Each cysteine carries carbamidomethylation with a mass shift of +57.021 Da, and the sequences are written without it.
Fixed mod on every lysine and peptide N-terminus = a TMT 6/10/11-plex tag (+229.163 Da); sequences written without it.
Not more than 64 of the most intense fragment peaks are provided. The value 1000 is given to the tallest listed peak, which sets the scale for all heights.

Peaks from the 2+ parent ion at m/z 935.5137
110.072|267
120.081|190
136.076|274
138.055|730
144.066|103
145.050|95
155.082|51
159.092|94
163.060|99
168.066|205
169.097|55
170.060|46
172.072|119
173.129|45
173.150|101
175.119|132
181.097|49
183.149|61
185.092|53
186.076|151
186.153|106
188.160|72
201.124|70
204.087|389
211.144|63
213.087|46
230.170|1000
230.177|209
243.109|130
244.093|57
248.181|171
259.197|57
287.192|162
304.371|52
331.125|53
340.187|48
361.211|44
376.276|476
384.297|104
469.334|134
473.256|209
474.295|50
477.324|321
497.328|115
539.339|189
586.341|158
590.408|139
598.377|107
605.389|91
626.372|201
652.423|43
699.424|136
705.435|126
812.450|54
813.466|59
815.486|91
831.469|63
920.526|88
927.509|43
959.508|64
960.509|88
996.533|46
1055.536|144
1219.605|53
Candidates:
- GPLEWQDYIYK	0.99
Monoisotopic mass: 1869.0078 Da; Mass error: +2.7 ppm; Intensity explained: 35%; Cleavages seen: 8 of 10; Protein match: Gem-associated protein 6 (GEMIN6, Q8WXD5); Taxon: Homo sapiens
Peak labels: 230.170 cleaved tag, 376.276 y1, 136.076 imm. Y, 626.372 b4, 539.339 y2, 287.192 b1, 1055.536 b7, 469.334 a3, 497.328 b3, 598.377 a4, 159.092 imm. W, 815.486 y4, 259.197 a1, 812.450 b5, 340.187 internal-PLE, 652.423 y3

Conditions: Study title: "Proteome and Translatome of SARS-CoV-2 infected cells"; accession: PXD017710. Origin (species): Homo sapiens. Enzyme used for proteolysis: trypsin. The instrument was Q Exactive HF, and the fragmentation method was HCD.